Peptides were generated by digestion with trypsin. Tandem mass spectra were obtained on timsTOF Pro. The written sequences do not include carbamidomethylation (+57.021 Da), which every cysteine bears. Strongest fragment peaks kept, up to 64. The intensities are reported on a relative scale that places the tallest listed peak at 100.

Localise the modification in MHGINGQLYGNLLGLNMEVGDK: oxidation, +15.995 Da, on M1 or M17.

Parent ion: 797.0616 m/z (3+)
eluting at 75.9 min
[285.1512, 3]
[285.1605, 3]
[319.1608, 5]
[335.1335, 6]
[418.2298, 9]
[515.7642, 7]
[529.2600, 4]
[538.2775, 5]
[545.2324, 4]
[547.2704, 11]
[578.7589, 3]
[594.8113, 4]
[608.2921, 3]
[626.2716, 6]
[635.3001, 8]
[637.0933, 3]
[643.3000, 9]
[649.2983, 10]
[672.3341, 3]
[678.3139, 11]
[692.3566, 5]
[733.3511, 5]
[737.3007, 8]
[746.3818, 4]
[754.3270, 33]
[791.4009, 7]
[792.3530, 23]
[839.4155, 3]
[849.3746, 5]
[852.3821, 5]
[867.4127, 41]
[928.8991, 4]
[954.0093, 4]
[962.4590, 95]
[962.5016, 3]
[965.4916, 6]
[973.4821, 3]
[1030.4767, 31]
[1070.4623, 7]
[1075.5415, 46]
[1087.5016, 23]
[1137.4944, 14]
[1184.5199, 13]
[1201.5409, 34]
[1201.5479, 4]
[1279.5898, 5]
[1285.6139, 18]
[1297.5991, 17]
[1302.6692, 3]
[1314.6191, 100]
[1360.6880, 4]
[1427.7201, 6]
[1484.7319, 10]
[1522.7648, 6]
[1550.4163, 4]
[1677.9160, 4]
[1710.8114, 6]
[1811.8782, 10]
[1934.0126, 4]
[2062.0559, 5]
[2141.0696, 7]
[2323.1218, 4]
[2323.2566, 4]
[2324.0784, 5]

site: M1 | peptide: M[Oxidation]HGINGQLYGNLLGLNMEVGDK. Agreement with y9 at 962.4590, y10 at 1075.5415 and b12 at 1314.6191 is found for M1 but not for M17.

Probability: 99%
Peaks accounted for:
b12: 1314.62
y9: 962.46
y10: 1075.54
b8: 867.41
b11: 1201.54
b7: 754.33
b9: 1030.48
y7: 792.35
b10: 1087.50
b12-NH3: 1297.60
b11-NH3: 1184.52
y5: 547.27
y6: 678.31
b12-NH3++: 649.30
b14: 1484.73
y4: 418.23
b7-NH3: 737.30
b10-NH3: 1070.46
b6: 626.27
b13: 1427.72
int YGN: 335.13
y14: 1522.76
y3: 319.16
y10++: 538.28
y5-H2O: 529.26
y11++: 594.81
y12: 1302.67
a8: 839.42